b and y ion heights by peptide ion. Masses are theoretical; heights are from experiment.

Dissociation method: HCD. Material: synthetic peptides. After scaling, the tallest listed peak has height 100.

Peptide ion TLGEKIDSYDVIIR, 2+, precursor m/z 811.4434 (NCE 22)
175.1190 15 y1
401.2031 27 b4
500.3555 41 y4
529.2980 16 b5
611.3455 29 y10 2+
615.3824 9 y5
642.3821 44 b6
704.3776 100 y12 2+
757.4091 31 b7
760.9196 8 y13 2+
778.4457 12 y6
865.4778 32 y7
980.5048 84 y8
1093.5887 65 y9
1122.5314 28 b10
1221.6837 12 y10

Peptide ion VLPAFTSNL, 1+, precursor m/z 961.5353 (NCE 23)
333.1768 1 y3
381.2496 2 b4
434.2245 3 y4
528.3181 13 b5
581.2930 9 y5
629.3657 14 b6
716.3978 6 b7
749.3828 100 y7
830.4407 9 b8
862.4669 2 y8

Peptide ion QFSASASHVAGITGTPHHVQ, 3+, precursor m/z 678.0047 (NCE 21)
147.0764 10 y1
246.1448 7 y2
276.1343 37 b2
309.1613 10 y5 2+
363.1663 7 b3
388.1959 4 y7 2+
434.2034 5 b4
438.7198 23 y8 2+
458.2196 6 b9 2+
493.7382 7 b10 2+
495.2618 4 y9 2+
523.7725 5 y10 2+
578.7909 13 b12 2+
617.3154 33 y5
629.3148 29 b13 2+
657.8255 4 b14 2+
708.3493 9 b15 2+
718.3631 10 y6
720.8707 7 y14 2+
756.3893 16 y15 2+
756.8757 12 b16 2+
775.3846 31 y7
799.9053 25 y16 2+
835.4239 15 y17 2+
876.4323 40 y8
878.9399 100 y18 2+
943.4688 15 b19 2+
952.4741 6 y19 2+
1046.5377 11 y10
1117.5748 10 y11

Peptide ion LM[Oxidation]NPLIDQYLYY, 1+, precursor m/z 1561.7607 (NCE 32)
375.1697 67 b3
472.2224 72 b4
585.3065 100 b5
698.3906 48 b6
1104.5394 45 b9

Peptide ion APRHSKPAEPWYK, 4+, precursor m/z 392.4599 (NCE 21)
147.1128 10 y1
169.0972 4 b2
231.6322 9 b4 2+
275.1483 1 b5 2+
282.4962 3 b8 3+
297.1577 100 y4 2+
310.1761 64 y2
325.1983 2 b3
325.5104 49 b9 3+
339.1957 6 b6 2+
357.8613 24 b10 3+
387.7221 4 b7 2+
414.8804 2 y10 3+
419.8878 8 b11 3+
423.2407 11 b8 2+
445.7240 4 y7 2+
462.2572 3 b4
466.9141 2 y11 3+
487.7620 97 b9 2+
496.2554 28 y3
499.2650 37 y12 3+
536.2883 13 b10 2+
549.2892 3 b5
553.2875 3 y9 2+
593.3082 95 y4
629.3280 10 b11 2+
677.3842 3 b6
890.4407 2 y7

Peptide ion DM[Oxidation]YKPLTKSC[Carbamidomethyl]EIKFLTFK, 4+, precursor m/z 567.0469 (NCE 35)
147.1128 100 y1
263.0696 40 b2
294.1812 29 y2
326.1440 1 b5 2+
328.1943 3 y5 2+
382.6860 1 b6 2+
392.2418 8 y6 2+
395.2289 25 y3
426.1329 10 b3
448.7838 12 y7 2+
467.5917 3 y11 3+
501.2743 5 y12 3+
508.3130 17 y4
513.3051 3 y8 2+
554.2279 2 b4
571.3199 21 y14 3+
586.6249 2 b14 3+
593.3204 7 y9 2+
614.0182 8 y15 3+
636.8365 20 y10 2+
655.3813 32 y5
668.3727 7 y16 3+
700.8840 13 y11 2+
741.8520 2 b12 2+
751.4078 14 y12 2+
764.3647 3 b6
783.4763 15 y6
807.9498 4 y13 2+
856.4762 25 y14 2+
865.4124 3 b7
896.5604 3 y7

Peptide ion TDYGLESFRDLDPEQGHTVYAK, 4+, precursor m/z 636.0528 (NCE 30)
147.1128 15 y1
217.0819 57 b2
218.1499 9 y2
359.6978 4 y6 2+
380.1452 4 b3
381.2133 11 y3
388.2085 3 y7 2+
437.1667 3 b4
452.2378 7 y8 2+
480.2816 2 y4
516.7591 3 y9 2+
550.2507 2 b5
565.2855 100 y10 2+
581.3293 9 y5
621.6392 7 y16 3+
622.7990 4 y11 2+
664.6534 15 y17 3+
679.3409 2 y12 2+
702.3481 12 y18 3+
718.3882 6 y6
721.3553 45 y19 3+
775.4097 16 y7
775.7097 42 y20 3+
814.0521 6 y21 3+
888.4392 4 y15 2+
903.4683 11 y8
931.9552 11 y16 2+
996.4765 11 y17 2+
1032.5109 3 y9
1053.0186 2 y18 2+
1081.5293 10 y19 2+
1129.5636 10 y10

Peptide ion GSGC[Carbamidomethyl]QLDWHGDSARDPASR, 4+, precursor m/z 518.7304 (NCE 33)
145.0608 25 b2
175.1190 7 y1
202.0822 1 b3
215.6241 2 y4 2+
262.1510 1 y2
333.1881 1 y3
351.1881 1 y6 2+
362.1129 2 b4
386.7067 1 y7 2+
390.1866 40 y11 3+
430.2408 100 y4
452.2131 54 y12 3+
487.7361 6 y9 2+
490.1714 1 b5
490.5554 38 y13 3+
516.2469 88 y10 2+
521.2140 1 b9 2+
528.2501 52 y14 3+
545.2678 3 y5
570.9363 18 y15 3+
584.7763 58 y11 2+
603.2555 3 b6
604.2569 1 b17 3+
624.2798 22 y16 3+
633.2676 3 b18 3+
643.2870 31 y17 3+
677.8160 35 y12 2+
718.2825 1 b7
735.3295 41 y13 2+
791.8715 26 y14 2+
855.9008 11 y15 2+
859.4380 2 y8
1041.4207 3 b9

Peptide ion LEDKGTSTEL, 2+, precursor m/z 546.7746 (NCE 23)
132.1019 53 y1
243.1339 93 b2
261.1445 13 y2
358.1609 5 b3
362.1922 10 y3
416.7060 8 b8 2+
449.2242 11 y4
481.2273 89 b9 2+
490.2326 7 y9 2+
644.3250 16 b6
731.3570 12 b7
832.4047 53 b8
850.4153 86 y8
961.4473 100 b9
979.4578 34 y9

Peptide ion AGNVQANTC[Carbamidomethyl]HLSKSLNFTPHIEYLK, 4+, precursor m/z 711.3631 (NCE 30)
129.0659 21 b2
147.1128 23 y1
243.1088 100 b3
260.1969 7 y2
342.1772 39 b4
423.2602 11 y3
450.2529 28 y7 2+
470.2358 7 b5
541.2729 8 b6
552.3028 14 y4
627.2882 4 b12 2+
631.3324 8 y10 2+
665.3868 10 y5
696.3629 12 y17 3+
730.0455 10 y18 3+
768.0598 21 y19 3+
791.7388 69 y20 3+
807.3973 6 b22 3+
834.4250 50 y21 3+
861.7518 7 b23 3+
867.4478 24 y22 3+
899.4985 70 y7
905.4622 7 y23 3+
964.0255 9 y16 2+
1000.5462 13 y8
1187.1046 9 y20 2+
1261.6576 9 y10